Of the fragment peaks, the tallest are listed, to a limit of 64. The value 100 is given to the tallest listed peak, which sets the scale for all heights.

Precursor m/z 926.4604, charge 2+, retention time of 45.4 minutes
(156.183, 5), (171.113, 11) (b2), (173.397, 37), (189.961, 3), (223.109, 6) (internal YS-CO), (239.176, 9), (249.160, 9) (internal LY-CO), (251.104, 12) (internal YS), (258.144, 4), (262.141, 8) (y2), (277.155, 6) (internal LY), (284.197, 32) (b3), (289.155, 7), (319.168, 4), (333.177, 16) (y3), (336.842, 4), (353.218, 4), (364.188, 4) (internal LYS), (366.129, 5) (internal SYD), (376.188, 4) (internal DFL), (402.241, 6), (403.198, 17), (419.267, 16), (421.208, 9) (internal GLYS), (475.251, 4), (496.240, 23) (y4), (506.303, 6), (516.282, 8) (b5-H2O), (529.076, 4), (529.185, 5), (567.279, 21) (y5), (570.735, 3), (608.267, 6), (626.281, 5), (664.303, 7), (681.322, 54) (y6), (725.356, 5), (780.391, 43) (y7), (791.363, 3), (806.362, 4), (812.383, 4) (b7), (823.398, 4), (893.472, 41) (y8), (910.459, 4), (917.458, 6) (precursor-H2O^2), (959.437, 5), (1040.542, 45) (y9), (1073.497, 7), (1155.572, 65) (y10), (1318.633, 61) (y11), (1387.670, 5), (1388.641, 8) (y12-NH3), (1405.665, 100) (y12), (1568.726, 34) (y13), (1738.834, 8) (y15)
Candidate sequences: {"IGLYSYDFLVNAYADK": 0.99}
PTMs: none
Formula: C88H126N18O26
Theoretical neutral mass: 1850.9091 Da
Bond coverage: 14 of 15
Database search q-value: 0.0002
From protein: Acyl-CoA dehydrogenase (acdA4, A0A0D8FTX5)
Location: 51-66
Organism: Ferrimicrobium acidiphilum

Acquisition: The sample derives from Ferrimicrobium acidiphilum DSM 19497. Proteins were digested with trypsin. Data were collected with HCD fragmentation on Orbitrap Fusion.